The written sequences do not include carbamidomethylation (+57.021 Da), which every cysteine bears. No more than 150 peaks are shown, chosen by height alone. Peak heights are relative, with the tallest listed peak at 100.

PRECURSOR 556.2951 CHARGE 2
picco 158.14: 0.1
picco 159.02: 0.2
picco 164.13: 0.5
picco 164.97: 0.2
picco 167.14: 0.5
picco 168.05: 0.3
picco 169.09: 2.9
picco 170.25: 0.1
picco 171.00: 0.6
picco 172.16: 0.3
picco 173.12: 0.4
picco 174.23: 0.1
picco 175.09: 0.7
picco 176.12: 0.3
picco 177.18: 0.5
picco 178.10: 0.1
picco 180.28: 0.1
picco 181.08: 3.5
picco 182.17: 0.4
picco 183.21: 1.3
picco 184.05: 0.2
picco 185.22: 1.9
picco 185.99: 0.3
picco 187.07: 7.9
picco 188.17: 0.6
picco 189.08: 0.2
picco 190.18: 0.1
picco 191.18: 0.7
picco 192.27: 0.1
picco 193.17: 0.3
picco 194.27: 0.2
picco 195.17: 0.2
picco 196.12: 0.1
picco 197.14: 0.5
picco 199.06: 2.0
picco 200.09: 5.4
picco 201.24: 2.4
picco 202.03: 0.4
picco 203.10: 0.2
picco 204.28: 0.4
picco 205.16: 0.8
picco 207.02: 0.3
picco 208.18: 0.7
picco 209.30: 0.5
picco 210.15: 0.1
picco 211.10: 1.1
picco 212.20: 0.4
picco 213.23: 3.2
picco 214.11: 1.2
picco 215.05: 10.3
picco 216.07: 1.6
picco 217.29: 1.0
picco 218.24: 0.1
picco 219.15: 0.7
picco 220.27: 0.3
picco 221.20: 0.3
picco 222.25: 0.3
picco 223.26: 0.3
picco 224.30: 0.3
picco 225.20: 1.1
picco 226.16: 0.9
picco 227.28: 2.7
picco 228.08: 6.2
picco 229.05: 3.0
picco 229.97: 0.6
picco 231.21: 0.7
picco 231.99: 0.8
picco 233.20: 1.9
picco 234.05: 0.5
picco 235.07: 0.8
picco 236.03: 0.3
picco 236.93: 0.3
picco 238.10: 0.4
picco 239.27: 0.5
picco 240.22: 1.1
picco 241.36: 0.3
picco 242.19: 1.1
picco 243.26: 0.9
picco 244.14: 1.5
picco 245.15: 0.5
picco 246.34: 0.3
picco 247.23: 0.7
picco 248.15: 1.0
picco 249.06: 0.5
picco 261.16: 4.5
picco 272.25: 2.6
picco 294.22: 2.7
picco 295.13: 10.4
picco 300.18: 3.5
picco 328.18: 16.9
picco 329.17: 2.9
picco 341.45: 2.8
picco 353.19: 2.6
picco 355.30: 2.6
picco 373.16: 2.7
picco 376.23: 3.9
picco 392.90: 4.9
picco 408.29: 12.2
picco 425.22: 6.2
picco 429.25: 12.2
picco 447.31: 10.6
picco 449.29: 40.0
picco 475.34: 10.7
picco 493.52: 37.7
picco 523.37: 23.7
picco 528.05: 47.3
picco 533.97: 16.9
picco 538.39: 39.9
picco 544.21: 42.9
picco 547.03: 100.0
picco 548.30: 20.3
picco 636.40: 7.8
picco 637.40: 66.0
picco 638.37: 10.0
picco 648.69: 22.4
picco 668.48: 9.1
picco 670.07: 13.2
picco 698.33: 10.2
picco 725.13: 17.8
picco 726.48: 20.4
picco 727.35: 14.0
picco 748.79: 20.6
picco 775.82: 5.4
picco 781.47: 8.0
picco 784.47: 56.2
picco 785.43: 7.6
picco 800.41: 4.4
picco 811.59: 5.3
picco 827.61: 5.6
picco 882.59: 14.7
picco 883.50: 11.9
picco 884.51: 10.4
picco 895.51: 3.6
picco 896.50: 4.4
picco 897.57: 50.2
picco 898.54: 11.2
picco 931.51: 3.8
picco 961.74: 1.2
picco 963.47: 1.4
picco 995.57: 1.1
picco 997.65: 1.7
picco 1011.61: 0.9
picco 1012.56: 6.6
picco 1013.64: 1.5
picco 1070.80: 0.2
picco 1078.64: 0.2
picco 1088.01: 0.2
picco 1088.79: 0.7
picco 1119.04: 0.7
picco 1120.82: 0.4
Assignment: VDLFNDLNR[Label:13C(6)]
ID confidence: confident, 99%
Calculated mass: 1110.5765 Da
Precursor error: -0.8 ppm
Bonds covered: 8 of 8
Species: Homo sapiens
Observed mass: 1110.576 Da
Residues whose order the peaks leave open: none
Labelled peaks:
mz,ion
181.08,y1+
187.07,a2+
215.05,b2+
295.13,y2+
300.18,a3+
328.18,b3+
392.90,y6++
408.29,y3+
447.31,a4+
449.29,y7++
475.34,b4+
523.37,y4+
547.03,precursor-H2O++
637.40,y5+
638.37,y5+ iso1
784.47,y6+
785.43,y6+ iso1
800.41,b7-NH3+
897.57,y7+
898.54,y7+ iso1
931.51,b8+
1012.56,y8+
1013.64,y8+ iso1

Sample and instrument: Sample species: Homo sapiens. Sample details: strain: Flp-In T-REx 293; material: cells; time: 3 h induction. Protease for the digest: trypsin. The measurements were made on LTQ Orbitrap Elite. Fragment masses are of low resolution, good to about 0.5 m/z.